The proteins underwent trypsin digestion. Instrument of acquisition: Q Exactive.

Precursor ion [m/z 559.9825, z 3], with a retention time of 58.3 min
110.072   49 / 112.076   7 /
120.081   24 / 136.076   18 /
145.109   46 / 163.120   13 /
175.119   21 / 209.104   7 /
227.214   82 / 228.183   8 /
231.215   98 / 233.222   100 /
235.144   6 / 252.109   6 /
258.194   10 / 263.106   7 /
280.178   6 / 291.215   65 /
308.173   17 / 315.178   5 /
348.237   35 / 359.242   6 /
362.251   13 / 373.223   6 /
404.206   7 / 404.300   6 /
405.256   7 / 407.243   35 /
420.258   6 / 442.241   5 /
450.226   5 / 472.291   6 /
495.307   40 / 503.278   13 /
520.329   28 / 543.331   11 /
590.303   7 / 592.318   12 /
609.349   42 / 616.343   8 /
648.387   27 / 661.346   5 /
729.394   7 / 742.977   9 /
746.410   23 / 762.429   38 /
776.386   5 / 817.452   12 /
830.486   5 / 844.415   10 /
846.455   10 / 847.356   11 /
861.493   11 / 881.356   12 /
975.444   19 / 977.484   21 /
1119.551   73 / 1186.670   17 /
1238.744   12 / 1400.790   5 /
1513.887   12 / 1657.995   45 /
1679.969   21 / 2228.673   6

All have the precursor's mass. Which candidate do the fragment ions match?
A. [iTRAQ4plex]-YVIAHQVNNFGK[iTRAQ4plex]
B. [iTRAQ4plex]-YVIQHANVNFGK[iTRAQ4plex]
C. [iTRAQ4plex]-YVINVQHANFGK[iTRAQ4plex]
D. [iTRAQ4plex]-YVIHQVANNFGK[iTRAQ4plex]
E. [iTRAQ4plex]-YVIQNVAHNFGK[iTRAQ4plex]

The answer is E.

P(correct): 99%
Identified fragments: {"y(1) +K[iTRAQ4plex]": 291.215, "y(2) +G": 348.237, "y(3) +F": 495.307, "y(4) +N": 609.349, "y(5) +H": 746.410, "y(6) +A": 817.452, "b(1) +[iTRAQ4plex]-Y": 308.173, "b(2) +V": 407.243, "b(3) +I": 520.329, "b(4) +Q": 648.387, "b(5) +N": 762.429, "b(6) +V": 861.493, "b(9)^2+ +AHN": 592.318, "a(1)": 280.178, "imm(H)": 110.072, "imm(F)": 120.081, "imm(Y)": 136.076, "intact tag": 145.109}